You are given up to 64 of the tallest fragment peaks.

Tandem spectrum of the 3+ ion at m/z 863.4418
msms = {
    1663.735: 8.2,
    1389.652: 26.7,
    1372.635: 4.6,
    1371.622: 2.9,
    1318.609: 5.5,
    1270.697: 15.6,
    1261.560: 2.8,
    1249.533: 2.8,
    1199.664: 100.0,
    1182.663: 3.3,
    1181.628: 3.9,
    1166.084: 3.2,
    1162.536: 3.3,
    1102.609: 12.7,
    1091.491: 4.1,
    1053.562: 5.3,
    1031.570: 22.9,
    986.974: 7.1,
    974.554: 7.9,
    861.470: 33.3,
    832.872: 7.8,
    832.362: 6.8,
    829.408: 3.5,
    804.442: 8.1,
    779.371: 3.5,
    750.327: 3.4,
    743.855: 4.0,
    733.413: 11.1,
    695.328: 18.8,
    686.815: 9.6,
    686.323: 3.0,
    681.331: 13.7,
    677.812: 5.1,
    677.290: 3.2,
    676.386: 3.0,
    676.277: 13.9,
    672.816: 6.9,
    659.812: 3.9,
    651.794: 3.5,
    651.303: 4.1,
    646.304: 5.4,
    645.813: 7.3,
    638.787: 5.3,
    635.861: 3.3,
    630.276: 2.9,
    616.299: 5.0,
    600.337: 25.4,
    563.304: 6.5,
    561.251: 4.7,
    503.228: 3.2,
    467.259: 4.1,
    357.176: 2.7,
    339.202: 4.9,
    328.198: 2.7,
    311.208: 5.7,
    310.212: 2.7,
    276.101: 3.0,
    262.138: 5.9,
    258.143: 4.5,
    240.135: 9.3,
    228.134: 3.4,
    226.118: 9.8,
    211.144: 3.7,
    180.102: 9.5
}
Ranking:
- KESSEN(deam)GKTENLAPAGLGAGLTSLDK, high
Modified residues: deamidation on N6; Formula: C108H182N30O43; Mass error: +2.3 ppm; Matched intensity: 73%; Cleavages seen: 15 of 25; Precursor neutral mass: 2587.304 Da
Annotation: int(PAG) at 226.118, int(NL) at 228.134, b2-H2O at 240.135, b2 at 258.143, y2 at 262.138, int(PAGL) at 339.202, int(ENL) at 357.176, int(PAGLGA) at 467.259, b5 at 561.251, y5 at 563.304, y13^2 at 600.337, y14^2 at 635.861, b12-NH3^2 at 651.303, b12^2 at 659.812, b6 at 676.277, y6 at 676.386, b13-H2O^2 at 686.323, b13-NH3^2 at 686.815, b13^2 at 695.328, y7 at 733.413, b14^2 at 743.855, b15^2 at 779.371, y8 at 804.442, y9 at 861.470, y10 at 974.554, y11 at 1031.570, b10 at 1091.491, y12 at 1102.609, y24^2 at 1166.084, y13 at 1199.664, y14 at 1270.697, b12 at 1318.609, b13-H2O at 1371.622, b13-NH3 at 1372.635, b13 at 1389.652

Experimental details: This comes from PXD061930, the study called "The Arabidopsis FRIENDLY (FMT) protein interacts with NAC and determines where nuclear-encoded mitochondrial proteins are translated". Organism: Arabidopsis thaliana. The protease used was trypsin. MS used: Q Exactive Plus.